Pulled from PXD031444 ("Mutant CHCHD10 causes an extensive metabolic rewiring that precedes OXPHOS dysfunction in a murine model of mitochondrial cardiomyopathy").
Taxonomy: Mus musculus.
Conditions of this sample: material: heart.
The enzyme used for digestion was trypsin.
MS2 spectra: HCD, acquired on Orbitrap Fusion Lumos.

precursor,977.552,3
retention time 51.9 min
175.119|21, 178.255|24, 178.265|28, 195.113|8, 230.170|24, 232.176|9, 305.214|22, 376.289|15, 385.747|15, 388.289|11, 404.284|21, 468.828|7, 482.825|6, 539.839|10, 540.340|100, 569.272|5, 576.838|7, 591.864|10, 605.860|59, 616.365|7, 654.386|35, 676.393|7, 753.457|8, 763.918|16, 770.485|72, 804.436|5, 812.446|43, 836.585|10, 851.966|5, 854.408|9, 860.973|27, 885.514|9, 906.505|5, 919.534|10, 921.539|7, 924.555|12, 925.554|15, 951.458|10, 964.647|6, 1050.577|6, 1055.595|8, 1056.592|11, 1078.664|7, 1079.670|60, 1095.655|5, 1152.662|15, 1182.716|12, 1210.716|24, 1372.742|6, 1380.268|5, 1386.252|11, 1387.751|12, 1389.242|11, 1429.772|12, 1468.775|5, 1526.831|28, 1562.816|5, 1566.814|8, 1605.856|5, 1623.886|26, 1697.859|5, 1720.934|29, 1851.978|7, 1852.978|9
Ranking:
#1 [TMTpro]-VK[TMTpro]QDMPPPGGYGPIDYK[TMTpro]R (almost certain)
Explained intensity: 71%
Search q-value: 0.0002
Species: Mus musculus
Observed mass: 2929.634 Da
Residues whose order the peaks leave open: G9-Y11, P13-I14, Y16-K17
Peak identities:
175.119|21 = y1, 178.255|24 = none, 178.265|28 = none, 195.113|8 = int PP, 230.170|24 = none, 232.176|9 = none, 305.214|22 = cleaved tag, 376.289|15 = a1, 385.747|15 = y3^2, 388.289|11 = none, 404.284|21 = b1, 468.828|7 = none, 482.825|6 = b3^2, 539.839|10 = none, 540.340|100 = b4^2, 569.272|5 = int PPPGGY, 576.838|7 = y7^2, 591.864|10 = none, 605.860|59 = b5^2, 616.365|7 = none, 654.386|35 = b6^2, 676.393|7 = int K[TMTpro]QD, 753.457|8 = y3-17, 763.918|16 = y11^2, 770.485|72 = y3, 804.436|5 = none, 812.446|43 = y12^2, 836.585|10 = b2, 851.966|5 = y13-18^2, 854.408|9 = none, 860.973|27 = y13^2, 885.514|9 = y4, 906.505|5 = none, 919.534|10 = none, 921.539|7 = int PIDYK[TMTpro], 924.555|12 = none, 925.554|15 = none, 951.458|10 = none, 964.647|6 = b3, 1050.577|6 = none, 1055.595|8 = none, 1056.592|11 = none, 1078.664|7 = none, 1079.670|60 = b4, 1095.655|5 = y6, 1152.662|15 = y7, 1182.716|12 = a5, 1210.716|24 = b5, 1372.742|6 = none, 1380.268|5 = none, 1386.252|11 = none, 1387.751|12 = none, 1389.242|11 = none, 1429.772|12 = y10, 1468.775|5 = none, 1526.831|28 = y11, 1562.816|5 = none, 1566.814|8 = none, 1605.856|5 = none, 1623.886|26 = y12, 1697.859|5 = none, 1720.934|29 = y13, 1851.978|7 = y14, 1852.978|9 = y14 isotope